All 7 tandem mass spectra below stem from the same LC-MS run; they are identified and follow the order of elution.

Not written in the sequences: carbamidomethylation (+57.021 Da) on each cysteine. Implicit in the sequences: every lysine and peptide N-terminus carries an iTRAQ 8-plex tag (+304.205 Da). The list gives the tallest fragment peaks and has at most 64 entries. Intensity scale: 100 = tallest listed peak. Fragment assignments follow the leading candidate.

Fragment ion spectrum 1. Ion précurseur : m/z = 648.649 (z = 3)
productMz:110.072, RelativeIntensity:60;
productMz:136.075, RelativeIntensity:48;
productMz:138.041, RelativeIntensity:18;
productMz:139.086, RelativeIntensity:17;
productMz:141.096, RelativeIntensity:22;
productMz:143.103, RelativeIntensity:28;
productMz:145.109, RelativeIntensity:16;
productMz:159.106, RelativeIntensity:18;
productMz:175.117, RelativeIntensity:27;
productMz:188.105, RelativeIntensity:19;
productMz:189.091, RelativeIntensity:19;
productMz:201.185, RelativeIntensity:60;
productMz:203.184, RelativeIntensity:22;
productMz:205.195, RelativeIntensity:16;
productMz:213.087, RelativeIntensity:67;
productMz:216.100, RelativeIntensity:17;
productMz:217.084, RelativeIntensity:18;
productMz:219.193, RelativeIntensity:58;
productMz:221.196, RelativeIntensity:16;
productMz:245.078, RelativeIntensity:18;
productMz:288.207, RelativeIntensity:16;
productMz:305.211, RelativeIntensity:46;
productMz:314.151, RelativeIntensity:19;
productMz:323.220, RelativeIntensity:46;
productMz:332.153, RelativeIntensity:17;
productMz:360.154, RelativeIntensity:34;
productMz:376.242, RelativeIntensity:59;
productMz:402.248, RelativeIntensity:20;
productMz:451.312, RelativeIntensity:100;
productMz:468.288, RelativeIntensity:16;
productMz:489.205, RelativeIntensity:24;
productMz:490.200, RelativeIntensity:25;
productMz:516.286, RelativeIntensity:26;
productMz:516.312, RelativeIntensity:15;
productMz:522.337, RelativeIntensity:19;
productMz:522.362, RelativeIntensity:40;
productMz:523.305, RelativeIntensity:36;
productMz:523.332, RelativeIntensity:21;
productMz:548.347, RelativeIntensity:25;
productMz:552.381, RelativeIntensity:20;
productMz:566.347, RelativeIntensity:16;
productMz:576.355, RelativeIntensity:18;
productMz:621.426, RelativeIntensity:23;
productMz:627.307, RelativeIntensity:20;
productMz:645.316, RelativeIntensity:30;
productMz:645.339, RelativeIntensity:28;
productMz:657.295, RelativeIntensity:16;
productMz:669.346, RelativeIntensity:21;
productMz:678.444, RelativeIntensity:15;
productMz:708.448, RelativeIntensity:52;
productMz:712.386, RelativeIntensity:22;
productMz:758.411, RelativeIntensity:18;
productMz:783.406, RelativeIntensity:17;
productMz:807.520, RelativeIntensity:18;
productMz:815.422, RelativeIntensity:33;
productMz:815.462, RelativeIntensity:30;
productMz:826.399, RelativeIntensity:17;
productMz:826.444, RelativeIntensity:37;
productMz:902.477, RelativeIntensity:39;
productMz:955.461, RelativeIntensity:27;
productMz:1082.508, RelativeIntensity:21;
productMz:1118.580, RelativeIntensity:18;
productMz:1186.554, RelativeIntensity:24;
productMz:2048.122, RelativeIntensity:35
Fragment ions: 175.12 is y1, 288.21 is y2, 305.21 is intact tag, 402.25 is y3, 516.29 is y4, 645.34 is y5, 758.41 is y6, 815.42 is y7, 902.48 is y8, 955.46 is b6, 1186.55 is b9
ID: AFTSDESSGLENNIR
Estimated probability: 90%
Runners-up: none found
PTMs: only the fixed ones; Chemical formula: C74[13C]7H130N23[15N]O31; Observed mass: 1942.925 Da

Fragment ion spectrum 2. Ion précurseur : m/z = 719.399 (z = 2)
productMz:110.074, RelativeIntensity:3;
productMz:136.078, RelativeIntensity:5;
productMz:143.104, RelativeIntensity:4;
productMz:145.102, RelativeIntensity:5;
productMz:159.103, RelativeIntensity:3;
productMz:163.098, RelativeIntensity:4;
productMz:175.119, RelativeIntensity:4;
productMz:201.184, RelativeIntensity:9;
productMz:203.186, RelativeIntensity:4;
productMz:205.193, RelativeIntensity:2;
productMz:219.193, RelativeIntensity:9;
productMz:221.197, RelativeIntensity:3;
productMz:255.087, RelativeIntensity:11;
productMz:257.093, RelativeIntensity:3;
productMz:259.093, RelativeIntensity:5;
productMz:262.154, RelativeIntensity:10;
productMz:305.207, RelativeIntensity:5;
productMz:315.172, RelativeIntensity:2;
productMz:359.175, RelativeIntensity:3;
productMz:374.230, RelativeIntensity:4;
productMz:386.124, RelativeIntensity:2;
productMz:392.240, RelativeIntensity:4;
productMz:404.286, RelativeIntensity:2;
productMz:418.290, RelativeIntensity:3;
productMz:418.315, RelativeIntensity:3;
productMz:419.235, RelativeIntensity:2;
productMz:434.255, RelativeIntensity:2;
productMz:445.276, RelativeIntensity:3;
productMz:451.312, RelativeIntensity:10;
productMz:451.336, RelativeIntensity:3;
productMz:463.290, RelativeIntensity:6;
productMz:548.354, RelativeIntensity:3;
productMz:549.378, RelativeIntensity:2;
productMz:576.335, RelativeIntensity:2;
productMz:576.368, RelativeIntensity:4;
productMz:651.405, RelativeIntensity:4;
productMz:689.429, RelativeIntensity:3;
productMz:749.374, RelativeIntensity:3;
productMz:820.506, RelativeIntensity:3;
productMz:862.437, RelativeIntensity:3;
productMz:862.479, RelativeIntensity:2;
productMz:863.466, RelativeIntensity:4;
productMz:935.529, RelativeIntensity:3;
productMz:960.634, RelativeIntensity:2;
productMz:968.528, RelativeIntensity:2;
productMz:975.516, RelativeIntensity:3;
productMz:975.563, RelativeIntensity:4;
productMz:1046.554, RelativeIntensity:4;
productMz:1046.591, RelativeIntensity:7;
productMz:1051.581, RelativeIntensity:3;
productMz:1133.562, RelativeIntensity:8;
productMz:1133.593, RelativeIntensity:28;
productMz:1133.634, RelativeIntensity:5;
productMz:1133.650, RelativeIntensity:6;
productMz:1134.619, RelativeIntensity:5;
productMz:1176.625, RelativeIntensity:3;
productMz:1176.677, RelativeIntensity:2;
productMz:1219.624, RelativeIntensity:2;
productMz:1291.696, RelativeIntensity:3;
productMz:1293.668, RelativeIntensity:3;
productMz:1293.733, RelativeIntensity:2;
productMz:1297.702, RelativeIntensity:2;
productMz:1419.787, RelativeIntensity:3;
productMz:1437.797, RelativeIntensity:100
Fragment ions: 175.12 is y1, 262.15 is y2, 392.24 is b1, 445.28 is b2-H2O, 463.29 is b2, 576.37 is b3, 749.37 is y6, 820.51 is b5, 862.44 is y7, 975.52 is y8, 1046.55 is y9, 1176.68 is b8
ID: SAILMNLESR
Estimated probability: 90%
Runners-up: none found
PTMs: only the fixed ones; Chemical formula: C54[13C]7H108N17[15N]O19S; Observed mass: 1436.783 Da

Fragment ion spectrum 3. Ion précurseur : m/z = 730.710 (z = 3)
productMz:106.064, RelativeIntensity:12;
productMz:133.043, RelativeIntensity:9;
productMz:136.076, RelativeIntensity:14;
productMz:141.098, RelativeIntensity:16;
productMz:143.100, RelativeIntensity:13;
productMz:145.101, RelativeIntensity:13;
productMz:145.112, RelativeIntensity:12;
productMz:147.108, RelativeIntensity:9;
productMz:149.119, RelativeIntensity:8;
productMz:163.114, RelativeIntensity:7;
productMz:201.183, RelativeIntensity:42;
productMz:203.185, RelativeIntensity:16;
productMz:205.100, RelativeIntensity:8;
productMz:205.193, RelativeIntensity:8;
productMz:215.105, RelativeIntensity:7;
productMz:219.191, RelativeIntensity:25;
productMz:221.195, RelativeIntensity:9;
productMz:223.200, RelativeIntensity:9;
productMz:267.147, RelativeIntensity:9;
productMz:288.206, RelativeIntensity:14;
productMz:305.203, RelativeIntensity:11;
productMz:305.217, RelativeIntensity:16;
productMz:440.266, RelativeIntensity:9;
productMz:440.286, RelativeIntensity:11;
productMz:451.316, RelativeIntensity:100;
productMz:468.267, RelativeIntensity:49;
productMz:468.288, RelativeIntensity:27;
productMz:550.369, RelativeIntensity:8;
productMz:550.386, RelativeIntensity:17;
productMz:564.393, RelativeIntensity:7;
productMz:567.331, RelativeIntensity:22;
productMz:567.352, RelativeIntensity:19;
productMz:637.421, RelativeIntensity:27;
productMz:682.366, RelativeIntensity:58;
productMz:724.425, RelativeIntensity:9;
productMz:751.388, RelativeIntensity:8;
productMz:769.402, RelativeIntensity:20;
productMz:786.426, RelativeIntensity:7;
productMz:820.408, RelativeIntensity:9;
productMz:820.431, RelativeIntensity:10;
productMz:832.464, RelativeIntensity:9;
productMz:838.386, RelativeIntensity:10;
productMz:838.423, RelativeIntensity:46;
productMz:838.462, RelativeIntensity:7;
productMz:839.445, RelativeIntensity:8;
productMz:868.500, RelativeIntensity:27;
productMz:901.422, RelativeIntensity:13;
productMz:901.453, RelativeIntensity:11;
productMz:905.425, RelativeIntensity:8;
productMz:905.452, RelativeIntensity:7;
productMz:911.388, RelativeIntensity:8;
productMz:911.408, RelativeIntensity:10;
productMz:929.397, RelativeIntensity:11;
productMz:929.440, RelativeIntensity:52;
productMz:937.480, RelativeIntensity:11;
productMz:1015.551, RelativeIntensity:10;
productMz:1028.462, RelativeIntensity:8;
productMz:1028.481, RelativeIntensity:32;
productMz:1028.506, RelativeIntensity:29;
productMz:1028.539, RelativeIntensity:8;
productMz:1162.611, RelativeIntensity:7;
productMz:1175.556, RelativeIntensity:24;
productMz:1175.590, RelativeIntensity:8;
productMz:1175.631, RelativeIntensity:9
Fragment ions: 133.04 is imm C(cam), 136.08 is imm Y, 440.29 is a1, 451.32 is y1, 468.27 is b1, 550.39 is y2, 567.35 is b2, 637.42 is y3, 682.37 is b3, 751.39 is b4-H2O, 769.40 is b4, 868.50 is y6, 911.41 is b5-H2O, 929.44 is b5, 1028.51 is b6, 1175.56 is b7
ID: YVDSCVFFGSSSVK
Estimated probability: 99%
Runners-up: none found
PTMs: only the fixed ones; Chemical formula: C85[13C]14H152N22[15N]2O29S; Observed mass: 2189.108 Da

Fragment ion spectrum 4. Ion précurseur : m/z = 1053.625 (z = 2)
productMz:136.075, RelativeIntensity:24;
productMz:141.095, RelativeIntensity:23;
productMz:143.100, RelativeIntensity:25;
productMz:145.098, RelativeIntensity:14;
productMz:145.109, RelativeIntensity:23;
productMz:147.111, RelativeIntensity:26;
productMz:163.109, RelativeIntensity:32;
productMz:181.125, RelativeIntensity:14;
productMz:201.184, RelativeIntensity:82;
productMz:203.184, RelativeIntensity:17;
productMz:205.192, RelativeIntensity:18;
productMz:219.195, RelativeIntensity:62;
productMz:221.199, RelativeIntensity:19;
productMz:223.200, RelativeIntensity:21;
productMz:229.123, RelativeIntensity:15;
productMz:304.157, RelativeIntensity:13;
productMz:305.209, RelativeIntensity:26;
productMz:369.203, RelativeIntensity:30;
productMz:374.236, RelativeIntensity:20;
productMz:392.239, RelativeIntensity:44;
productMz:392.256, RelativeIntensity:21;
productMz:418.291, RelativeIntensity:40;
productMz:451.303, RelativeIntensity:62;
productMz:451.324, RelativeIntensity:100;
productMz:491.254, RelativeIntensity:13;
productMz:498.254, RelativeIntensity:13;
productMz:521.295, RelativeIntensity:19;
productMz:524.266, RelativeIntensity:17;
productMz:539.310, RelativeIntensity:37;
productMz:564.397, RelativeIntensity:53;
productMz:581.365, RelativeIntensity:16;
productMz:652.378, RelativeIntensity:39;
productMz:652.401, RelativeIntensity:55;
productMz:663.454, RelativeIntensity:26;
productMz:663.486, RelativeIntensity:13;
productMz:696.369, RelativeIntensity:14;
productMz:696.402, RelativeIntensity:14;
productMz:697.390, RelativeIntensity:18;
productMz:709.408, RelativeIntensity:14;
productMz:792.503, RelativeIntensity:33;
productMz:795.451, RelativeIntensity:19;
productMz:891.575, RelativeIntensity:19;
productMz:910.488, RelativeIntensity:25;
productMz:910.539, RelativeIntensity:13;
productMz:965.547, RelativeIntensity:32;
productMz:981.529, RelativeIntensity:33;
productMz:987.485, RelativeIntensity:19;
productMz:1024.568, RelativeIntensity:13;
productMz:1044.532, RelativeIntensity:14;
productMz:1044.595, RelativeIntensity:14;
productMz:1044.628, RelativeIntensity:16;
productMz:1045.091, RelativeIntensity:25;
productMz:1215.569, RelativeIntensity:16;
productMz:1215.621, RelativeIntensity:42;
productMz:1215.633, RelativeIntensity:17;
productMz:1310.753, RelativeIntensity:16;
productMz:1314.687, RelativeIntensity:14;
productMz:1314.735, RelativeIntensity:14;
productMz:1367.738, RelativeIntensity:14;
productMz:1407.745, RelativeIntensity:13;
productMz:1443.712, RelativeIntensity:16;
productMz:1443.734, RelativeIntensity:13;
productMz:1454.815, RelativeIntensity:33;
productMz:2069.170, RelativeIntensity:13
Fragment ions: 136.08 is imm Y, 305.21 is intact tag, 392.24 is b1, 451.32 is y1, 521.30 is b2-H2O, 539.31 is b2, 564.40 is y2, 652.40 is b3, 663.45 is y3, 709.41 is b4, 792.50 is y4, 891.58 is y5, 910.49 is b6, 981.53 is b7, 1044.60 is precursor-H2O(2+), 1045.09 is precursor-NH3(2+), 1215.63 is b9, 1310.75 is y9, 1314.69 is b10, 1443.73 is b11, 1454.82 is y11
ID: SFLGSNAAYVEVLK
Estimated probability: 99%
Runners-up: none found
PTMs: only the fixed ones; Chemical formula: C83[13C]14H156N22[15N]2O27; Observed mass: 2105.235 Da

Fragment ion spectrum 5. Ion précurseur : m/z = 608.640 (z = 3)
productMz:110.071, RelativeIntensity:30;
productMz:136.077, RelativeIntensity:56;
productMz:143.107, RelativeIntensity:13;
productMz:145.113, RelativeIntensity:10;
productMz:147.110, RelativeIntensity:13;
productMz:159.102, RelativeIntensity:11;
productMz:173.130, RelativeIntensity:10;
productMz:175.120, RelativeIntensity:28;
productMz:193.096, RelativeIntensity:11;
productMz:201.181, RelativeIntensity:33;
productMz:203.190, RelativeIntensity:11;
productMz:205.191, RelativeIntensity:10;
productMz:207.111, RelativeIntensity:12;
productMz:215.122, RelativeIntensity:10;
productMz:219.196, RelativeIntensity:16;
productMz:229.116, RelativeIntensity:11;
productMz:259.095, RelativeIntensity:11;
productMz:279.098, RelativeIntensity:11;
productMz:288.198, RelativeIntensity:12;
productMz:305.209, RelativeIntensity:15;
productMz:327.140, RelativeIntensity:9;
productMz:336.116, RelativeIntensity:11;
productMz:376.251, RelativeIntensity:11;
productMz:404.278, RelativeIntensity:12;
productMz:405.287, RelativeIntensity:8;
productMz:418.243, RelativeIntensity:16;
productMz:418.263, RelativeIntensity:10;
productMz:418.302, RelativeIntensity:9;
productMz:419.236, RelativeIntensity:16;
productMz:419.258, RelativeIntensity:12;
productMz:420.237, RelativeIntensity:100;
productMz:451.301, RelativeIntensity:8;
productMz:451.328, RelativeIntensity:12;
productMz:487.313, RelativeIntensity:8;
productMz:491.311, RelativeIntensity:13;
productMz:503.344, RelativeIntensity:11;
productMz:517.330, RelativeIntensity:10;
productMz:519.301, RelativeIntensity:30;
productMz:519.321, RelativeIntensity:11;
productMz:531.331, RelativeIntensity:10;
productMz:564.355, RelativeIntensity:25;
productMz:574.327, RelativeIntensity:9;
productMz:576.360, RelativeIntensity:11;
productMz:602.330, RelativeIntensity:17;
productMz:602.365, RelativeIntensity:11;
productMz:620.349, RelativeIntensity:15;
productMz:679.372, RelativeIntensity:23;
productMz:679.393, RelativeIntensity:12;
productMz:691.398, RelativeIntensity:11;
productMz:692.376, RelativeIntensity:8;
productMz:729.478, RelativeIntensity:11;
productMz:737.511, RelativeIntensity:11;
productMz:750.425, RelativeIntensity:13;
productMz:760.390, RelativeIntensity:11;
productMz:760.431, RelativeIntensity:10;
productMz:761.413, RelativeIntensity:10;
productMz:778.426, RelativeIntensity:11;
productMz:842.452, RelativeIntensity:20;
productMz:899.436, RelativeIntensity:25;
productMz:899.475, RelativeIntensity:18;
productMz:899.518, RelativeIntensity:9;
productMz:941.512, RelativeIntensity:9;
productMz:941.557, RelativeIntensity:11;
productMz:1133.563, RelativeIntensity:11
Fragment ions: 136.08 is imm Y, 175.12 is y1, 288.20 is y2, 420.24 is b1, 491.31 is a2, 519.30 is b2, 564.36 is y4, 620.35 is b3, 679.37 is y5, 691.40 is b4, 778.43 is b5, 842.45 is y6, 899.48 is y7, 1133.56 is y9
ID: DVTASFGYDYILR
Estimated probability: 99%
Runners-up: none found
PTMs: only the fixed ones; Chemical formula: C77[13C]7H126N19[15N]O25; Observed mass: 1822.898 Da

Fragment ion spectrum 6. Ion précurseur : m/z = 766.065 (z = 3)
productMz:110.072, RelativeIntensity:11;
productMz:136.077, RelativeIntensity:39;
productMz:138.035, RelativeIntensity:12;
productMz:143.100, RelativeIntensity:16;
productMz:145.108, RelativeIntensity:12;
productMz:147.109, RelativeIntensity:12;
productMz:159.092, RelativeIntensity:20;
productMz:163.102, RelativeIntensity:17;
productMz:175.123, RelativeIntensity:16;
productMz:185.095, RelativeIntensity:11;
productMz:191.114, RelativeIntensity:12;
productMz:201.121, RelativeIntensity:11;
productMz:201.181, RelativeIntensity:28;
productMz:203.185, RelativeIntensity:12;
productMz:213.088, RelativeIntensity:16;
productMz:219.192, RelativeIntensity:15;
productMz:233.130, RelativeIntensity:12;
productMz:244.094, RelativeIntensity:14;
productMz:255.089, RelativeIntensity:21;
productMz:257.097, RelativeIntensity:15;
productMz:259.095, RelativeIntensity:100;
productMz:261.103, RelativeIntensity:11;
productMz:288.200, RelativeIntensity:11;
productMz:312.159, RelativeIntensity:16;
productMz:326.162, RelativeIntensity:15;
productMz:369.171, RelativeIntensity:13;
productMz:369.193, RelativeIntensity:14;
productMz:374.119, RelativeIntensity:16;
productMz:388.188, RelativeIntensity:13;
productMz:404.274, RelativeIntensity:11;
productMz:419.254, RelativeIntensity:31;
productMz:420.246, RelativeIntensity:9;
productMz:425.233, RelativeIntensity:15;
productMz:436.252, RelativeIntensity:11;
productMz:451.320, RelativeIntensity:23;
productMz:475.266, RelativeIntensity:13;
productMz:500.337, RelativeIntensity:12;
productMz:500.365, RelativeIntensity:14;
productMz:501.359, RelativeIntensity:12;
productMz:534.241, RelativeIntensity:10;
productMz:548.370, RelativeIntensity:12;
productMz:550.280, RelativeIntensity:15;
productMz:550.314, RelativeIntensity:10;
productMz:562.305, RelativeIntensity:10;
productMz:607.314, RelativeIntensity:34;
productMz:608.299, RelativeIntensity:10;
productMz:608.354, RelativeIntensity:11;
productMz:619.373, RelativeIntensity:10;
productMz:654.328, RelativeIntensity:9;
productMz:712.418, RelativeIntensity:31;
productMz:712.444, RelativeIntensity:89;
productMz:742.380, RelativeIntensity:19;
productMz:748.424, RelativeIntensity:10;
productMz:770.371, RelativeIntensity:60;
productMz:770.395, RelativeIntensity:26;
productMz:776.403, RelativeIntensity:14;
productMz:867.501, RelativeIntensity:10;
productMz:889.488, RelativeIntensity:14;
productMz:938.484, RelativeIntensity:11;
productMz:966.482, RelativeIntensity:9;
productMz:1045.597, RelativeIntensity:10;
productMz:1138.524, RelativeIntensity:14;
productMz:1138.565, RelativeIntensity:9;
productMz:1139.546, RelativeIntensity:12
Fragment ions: 136.08 is imm Y, 288.20 is y2, 419.25 is b1, 500.37 is y4, 607.31 is b3, 712.44 is y6, 742.38 is a4, 770.37 is b4, 1138.57 is b8
ID: NMGYPVDGLAFDPDLVIR
Estimated probability: 90%
Runners-up: none found
PTMs: only the fixed ones; Chemical formula: C97[13C]7H162N25[15N]O30S; Observed mass: 2295.173 Da

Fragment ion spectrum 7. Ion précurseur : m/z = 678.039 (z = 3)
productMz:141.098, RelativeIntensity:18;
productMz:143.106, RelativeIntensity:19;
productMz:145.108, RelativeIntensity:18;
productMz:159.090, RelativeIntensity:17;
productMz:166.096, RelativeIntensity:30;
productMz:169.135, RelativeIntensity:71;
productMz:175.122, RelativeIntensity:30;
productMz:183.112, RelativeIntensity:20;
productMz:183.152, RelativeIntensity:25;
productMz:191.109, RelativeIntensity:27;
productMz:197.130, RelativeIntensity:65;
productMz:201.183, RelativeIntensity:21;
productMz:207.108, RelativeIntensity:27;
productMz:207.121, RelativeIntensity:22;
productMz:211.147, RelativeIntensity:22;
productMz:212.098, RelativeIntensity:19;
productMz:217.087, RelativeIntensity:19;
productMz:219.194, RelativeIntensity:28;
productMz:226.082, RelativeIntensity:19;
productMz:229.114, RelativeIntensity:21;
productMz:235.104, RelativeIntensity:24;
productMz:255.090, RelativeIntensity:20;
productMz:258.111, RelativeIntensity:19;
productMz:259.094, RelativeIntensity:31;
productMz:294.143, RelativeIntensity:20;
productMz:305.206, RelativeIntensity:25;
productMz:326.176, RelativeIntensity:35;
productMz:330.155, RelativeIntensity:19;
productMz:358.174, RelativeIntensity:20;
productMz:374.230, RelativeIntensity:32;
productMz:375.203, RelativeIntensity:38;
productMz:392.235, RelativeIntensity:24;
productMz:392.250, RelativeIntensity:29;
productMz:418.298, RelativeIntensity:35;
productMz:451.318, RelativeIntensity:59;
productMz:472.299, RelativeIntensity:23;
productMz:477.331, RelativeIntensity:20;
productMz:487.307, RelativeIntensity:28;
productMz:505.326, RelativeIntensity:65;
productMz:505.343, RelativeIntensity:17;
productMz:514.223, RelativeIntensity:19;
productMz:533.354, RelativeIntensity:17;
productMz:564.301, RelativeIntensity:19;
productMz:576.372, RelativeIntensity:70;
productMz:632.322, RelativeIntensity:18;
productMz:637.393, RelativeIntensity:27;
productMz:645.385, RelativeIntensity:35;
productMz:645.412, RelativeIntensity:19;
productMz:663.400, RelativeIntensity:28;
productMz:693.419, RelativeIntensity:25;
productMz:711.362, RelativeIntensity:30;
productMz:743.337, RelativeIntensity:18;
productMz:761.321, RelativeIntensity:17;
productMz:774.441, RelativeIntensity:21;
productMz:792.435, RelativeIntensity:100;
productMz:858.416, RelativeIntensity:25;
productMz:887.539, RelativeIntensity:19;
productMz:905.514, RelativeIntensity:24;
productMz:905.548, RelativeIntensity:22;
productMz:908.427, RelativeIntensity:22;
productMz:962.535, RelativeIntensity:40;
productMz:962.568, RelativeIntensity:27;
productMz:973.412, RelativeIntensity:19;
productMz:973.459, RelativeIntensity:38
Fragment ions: 229.11 is y2-NH3, 392.25 is b1, 477.33 is a2, 487.31 is b2-H2O, 505.33 is b2, 576.37 is b3, 645.39 is b4-H2O, 663.40 is b4, 774.44 is b5-H2O, 792.44 is b5, 905.51 is b6, 962.54 is b7
ID: SLASEIGPVVGFPVENL
Estimated probability: 90%
Runners-up: none found
PTMs: only the fixed ones; Chemical formula: C86[13C]7H150N21[15N]O28; Observed mass: 2031.095 Da

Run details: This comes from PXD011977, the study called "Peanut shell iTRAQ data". Sample origin: Arachis hypogaea. Enzyme: trypsin. Tandem mass spectra were obtained on TripleTOF 5600.